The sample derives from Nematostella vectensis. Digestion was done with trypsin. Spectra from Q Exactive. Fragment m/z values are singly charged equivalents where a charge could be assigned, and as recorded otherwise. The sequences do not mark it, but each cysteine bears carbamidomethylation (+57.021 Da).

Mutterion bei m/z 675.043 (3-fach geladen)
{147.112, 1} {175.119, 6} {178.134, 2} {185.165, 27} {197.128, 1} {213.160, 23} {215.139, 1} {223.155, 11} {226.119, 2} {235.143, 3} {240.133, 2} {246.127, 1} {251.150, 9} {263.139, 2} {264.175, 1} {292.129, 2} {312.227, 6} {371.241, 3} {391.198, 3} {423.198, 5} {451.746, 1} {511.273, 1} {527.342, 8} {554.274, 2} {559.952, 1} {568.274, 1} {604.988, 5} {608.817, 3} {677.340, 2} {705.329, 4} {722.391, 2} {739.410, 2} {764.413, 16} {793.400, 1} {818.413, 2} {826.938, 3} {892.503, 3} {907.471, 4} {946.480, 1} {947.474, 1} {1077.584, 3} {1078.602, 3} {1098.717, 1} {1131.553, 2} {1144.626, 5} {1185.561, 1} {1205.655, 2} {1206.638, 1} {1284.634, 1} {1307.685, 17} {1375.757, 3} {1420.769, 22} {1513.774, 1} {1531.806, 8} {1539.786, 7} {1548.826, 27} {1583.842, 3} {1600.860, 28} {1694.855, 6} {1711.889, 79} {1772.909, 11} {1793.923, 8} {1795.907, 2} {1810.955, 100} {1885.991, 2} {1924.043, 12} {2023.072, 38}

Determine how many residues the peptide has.
The peptide is 16 residues long.

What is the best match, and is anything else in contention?
VIVYQLYNKYPDRPVR - 0.99

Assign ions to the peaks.
y1 at 175.119, a2 at 185.165, int(PV) at 197.128, b2 at 213.160, int(VY-CO) at 235.143, int(VY) at 263.139, y4^2 at 264.175, int(YQ) at 292.129, b3 at 312.227, y3 at 371.241, int(VYQ) at 391.198, y7^2 at 451.746, y4 at 527.342, int(YQLY) at 568.274, y6-NH3 at 722.391, b13^2 at 826.938, y9 at 1144.626, y10 at 1307.685, y11 at 1420.769, y12-NH3 at 1531.806, y12 at 1548.826, y13-NH3 at 1694.855, y13 at 1711.889, y14-NH3 at 1793.923, y14 at 1810.955, y15 at 1924.043

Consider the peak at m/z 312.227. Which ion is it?
m/z 312.227 corresponds to b3, i.e. the first 3 residues (VIV), charge 1+.

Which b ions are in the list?
b2, b3 and b13.

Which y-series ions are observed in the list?
y1, y3, y4, y7, y9, y10, y11, y12, y13, y14 and y15.

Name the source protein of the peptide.
Bactericidal permeability-increasing protein (NEMVEDRAFT_v1g170435, A7SGM5), residues 319 to 334; number of other genes with the same peptide: 1.